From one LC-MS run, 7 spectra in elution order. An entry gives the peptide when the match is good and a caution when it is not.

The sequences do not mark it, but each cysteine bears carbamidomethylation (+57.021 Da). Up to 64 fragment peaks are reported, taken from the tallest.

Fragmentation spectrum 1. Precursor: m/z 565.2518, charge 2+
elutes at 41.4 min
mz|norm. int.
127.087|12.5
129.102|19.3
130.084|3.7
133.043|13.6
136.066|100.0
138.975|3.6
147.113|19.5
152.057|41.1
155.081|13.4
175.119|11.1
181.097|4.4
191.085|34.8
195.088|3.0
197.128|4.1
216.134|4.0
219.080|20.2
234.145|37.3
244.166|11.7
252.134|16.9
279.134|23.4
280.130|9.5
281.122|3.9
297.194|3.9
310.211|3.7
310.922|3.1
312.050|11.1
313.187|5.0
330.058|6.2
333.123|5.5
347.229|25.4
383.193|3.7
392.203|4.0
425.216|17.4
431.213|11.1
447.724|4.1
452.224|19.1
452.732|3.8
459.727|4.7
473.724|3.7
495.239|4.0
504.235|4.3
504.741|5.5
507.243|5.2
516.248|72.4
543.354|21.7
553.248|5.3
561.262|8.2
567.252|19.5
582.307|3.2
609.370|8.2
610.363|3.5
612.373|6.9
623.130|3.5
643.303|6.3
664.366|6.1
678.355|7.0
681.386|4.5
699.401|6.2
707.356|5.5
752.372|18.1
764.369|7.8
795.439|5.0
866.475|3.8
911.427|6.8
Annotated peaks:
147.113  y1 +K
234.145  y2 +S
347.229  y3 +L
543.354  y5 +PV
911.427  y8 +NSS(ph)
219.080  b2 +M(ox)A
333.123  b3 +N
129.102  y1-H2O
130.084  y1-NH3
216.134  y2-H2O
612.373  y6-H3PO4
699.401  y7-H3PO4
155.081  b2-CH4SO
191.085  a2
310.211  internal PVL
Possible peptides: {"M(ox)ANSS(ph)PVLSK": 0.90, "M(ox)ANS(ph)SPVLSK": 0.10}
Mods: oxidation on M1 and phosphorylation on S5; Molecular formula: C43H77N12O19PS; Error: +0.4 ppm; Matched intensity: 29%; Protein match: Pre-mRNA-splicing factor CWC25 homolog (CWC25, Q9NXE8); Organism: Homo sapiens

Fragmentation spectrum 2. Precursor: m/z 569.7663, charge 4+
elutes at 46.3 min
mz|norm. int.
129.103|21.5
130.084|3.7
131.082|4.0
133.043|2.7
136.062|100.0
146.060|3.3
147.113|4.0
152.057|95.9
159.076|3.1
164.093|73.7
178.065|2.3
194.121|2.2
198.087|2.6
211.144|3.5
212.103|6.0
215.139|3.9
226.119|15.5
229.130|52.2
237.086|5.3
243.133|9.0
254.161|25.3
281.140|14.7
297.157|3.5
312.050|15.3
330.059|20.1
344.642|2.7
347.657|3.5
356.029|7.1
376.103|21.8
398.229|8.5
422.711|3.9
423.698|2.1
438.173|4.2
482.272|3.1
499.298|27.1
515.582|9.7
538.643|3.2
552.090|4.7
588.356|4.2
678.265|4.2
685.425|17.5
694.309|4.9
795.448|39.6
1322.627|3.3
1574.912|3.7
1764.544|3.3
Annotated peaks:
499.298  y4
795.448  y7 +PQA
398.229  y7²⁺
254.161  b2 +RP
678.265  b5 +S(ph)QE
482.272  y4-NH3
438.173  b7-H2O²⁺
Possible peptides: {"RPS(ph)QEQSASASSGQPQAPLNR": 0.45, "RPSQEQS(ph)ASASSGQPQAPLNR": 0.05}

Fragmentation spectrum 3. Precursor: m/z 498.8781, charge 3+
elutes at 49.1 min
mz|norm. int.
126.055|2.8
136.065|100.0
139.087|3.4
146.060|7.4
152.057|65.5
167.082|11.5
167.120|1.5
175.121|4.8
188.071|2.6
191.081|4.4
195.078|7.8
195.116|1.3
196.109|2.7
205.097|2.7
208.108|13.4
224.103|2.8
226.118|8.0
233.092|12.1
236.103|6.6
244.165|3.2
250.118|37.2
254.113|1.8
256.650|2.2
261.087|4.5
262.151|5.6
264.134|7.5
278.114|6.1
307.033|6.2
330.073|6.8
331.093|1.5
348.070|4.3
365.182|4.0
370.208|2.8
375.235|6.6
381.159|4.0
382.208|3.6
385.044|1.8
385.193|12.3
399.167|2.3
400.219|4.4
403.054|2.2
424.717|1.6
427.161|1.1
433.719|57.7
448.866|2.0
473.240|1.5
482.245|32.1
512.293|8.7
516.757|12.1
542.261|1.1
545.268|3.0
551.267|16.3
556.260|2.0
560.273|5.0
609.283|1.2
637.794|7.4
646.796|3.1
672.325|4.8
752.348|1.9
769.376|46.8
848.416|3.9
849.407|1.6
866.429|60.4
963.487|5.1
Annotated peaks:
175.121  y1 +R
262.151  y2 +S
375.235  y3 +L
512.293  y4 +H
256.650  y4²⁺
672.325  y5 +C
769.376  y6 +P
385.193  y6²⁺
866.429  y7 +P
433.719  y7²⁺
963.487  y8 +P
482.245  y8²⁺
278.114  b2 +NY
752.348  y6-NH3
848.416  y7-H2O
849.407  y7-NH3
424.717  y7-H2O²⁺
473.240  y8-H2O²⁺
516.757  y9-H3PO4²⁺
560.273  y10-H3PO4²⁺
261.087  b2-NH3
250.118  a2
Possible peptides: {"NYSS(ph)PPPCHLSR": 0.95}
Mods: phosphorylation on S4; Molecular formula: C60H92N19O22PS; Error: +0.1 ppm; Matched intensity: 48%; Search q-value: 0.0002; Protein match: Transcriptional repressor NF-X1 (NFX1, Q12986); Organism: Homo sapiens

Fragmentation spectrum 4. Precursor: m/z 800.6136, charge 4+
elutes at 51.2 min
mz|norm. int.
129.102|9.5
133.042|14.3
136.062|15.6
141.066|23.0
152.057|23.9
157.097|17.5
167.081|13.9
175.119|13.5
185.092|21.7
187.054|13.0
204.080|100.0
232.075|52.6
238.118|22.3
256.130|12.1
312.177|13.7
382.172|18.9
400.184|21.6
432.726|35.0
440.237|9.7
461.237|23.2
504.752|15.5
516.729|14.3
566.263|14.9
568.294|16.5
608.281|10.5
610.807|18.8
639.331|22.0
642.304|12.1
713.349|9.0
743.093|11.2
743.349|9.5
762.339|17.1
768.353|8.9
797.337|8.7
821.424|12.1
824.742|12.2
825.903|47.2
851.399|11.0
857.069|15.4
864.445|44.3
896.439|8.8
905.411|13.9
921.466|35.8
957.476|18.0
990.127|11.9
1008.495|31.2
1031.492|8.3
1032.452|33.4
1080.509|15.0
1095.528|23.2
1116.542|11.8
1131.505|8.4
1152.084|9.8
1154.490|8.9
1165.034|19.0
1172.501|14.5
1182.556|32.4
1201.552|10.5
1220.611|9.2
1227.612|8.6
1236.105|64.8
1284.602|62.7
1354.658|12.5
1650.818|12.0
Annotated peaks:
175.119  y1 +R
312.177  y2 +H
440.237  y3 +Q
568.294  y4 +Q
639.331  y5 +A
864.445  y7 +PQ
432.726  y7²⁺
921.466  y8 +G
461.237  y8²⁺
1008.495  y9 +S
504.752  y9²⁺
1095.528  y10 +S
1182.556  y11 +S
642.304  y12²⁺ +T
1354.658  y13 +A
713.349  y14²⁺ +A
825.903  y17²⁺ +PGA
857.069  y26³⁺
990.127  y31³⁺
232.075  b2 +CA
1031.492  y21-H3PO4²⁺
1116.542  y23-H3PO4²⁺
1236.105  y26-H3PO4²⁺
133.042  a1
204.080  a2
129.102  internal VG-CO
157.097  internal VG
167.081  internal PS-H2O
185.092  internal PS
238.118  internal APS-H2O
256.130  internal APS
400.184  internal PSAGS
Possible peptides: {"CAPSAGSPAAAVGRES(ph)PGAAATSSSGPQAQQHR": 0.98}
Mods: phosphorylation on S16; Molecular formula: C125H204N45O50PS; Error: -0.3 ppm; Matched intensity: 62%; Protein match: 7SK snRNA methylphosphate capping enzyme (MEPCE, Q7L2J0); Organism: Homo sapiens

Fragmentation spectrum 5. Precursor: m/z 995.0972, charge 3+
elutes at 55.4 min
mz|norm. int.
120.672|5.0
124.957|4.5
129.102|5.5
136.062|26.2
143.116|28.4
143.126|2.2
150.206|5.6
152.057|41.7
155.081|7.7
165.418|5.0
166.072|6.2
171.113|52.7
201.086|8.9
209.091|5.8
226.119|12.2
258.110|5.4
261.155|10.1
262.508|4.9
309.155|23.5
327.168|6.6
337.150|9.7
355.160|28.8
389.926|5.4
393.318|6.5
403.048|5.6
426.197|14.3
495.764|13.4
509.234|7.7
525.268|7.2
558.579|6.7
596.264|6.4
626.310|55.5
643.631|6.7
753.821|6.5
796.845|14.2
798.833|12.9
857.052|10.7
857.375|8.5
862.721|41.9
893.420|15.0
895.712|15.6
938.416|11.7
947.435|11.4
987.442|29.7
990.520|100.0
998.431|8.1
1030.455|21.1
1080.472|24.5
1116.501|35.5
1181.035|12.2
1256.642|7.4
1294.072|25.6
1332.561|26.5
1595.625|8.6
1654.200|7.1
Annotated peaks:
261.155  y2 +NK
626.310  y5 +PMH
990.520  y9
495.764  y9²⁺
171.113  b2 +VA
525.268  b6
129.102  y1-H2O
1030.455  y20-H3PO4²⁺
1116.501  y22-H3PO4²⁺
1181.035  y23-H3PO4²⁺
143.116  a2
226.119  internal PGA
258.110  internal GAE
355.160  internal AEPG
426.197  internal PGAEA
Possible peptides: {"VAEPGAEATSSTGEESGS(ph)EHPPAVPMHNK": 0.25, "VAEPGAEATSSTGEES(ph)GSEHPPAVPMHNK": 0.25, "VAEPGAEATSS(ph)TGEESGSEHPPAVPMHNK": 0.15, "VAEPGAEATS(ph)STGEESGSEHPPAVPMHNK": 0.15}

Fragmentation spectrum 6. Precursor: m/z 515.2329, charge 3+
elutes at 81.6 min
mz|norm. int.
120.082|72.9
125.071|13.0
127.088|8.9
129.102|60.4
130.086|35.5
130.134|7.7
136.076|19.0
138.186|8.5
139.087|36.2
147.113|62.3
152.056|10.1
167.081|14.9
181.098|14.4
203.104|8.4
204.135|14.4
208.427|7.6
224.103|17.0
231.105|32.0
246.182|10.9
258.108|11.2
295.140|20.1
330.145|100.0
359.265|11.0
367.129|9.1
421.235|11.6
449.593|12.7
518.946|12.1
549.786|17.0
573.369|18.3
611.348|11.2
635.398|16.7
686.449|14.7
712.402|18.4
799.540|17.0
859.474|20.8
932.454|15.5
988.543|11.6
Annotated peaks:
147.113  y1 +K
246.182  y2 +V
359.265  y3 +L
611.348  y5 +DH
712.402  y6 +T
859.474  y7 +F
129.102  y1-H2O
130.086  y1-NH3
421.235  y7-H2O²⁺
549.786  y9-H2O²⁺
167.081  b2-H3PO4
330.145  b3-H3PO4
258.108  internal QE
120.082  imm(F)
136.076  imm(Y)
Possible peptides: {"S(ph)PYQEFTDHLVK": 0.99}
Mods: phosphorylation on S1; Molecular formula: C67H99N16O24P; Error: +0.8 ppm; Matched intensity: 59%; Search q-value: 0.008; Protein match: Small ribosomal subunit protein uS5 (RPS2, P15880); Organism: Homo sapiens

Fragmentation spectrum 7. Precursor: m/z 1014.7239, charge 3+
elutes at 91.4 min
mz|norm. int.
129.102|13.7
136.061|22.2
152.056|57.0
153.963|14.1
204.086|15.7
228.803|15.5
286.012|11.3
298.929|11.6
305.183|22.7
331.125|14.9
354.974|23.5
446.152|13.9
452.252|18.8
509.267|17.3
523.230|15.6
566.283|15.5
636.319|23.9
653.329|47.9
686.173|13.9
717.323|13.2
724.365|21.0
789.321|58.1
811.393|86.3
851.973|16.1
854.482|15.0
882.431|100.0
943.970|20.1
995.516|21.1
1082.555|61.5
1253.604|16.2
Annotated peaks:
305.183  y3 +GTK
452.252  y4 +F
509.267  y5 +G
653.329  y7 +SG
724.365  y8 +A
811.393  y9 +S
882.431  y10 +A
995.516  y11 +L
1082.555  y12 +S
331.125  b3 +DSQ
446.152  b4 +D
129.102  y1-H2O
Possible peptides: {"DSQDAS(ph)AEQS(ph)DHDDEVASLASASGGFGTK": 0.80}

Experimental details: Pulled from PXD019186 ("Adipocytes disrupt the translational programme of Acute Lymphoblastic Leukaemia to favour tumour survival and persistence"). Material from Homo sapiens was analysed. The study asks how bone marrow adipocytes change the signalling of acute lymphoblastic leukaemia cells. Nalm-6 cells were co-cultured with 3T3-L1 adipocytes or pre-adipocytes for 24 or 72 h, then profiled by label-free phosphoproteomics. There were two biological replicates per condition, each injected twice. Sample details: strain: Nalm-6; material: leukaemia cells isolated from co-culture; health: acute lymphoblastic leukaemia; medium: RPMI 1640 with 10% FBS; extract: phosphopeptides (TiO2 enrichment). Protein digestion was performed with trypsin. Instrument | Q Exactive.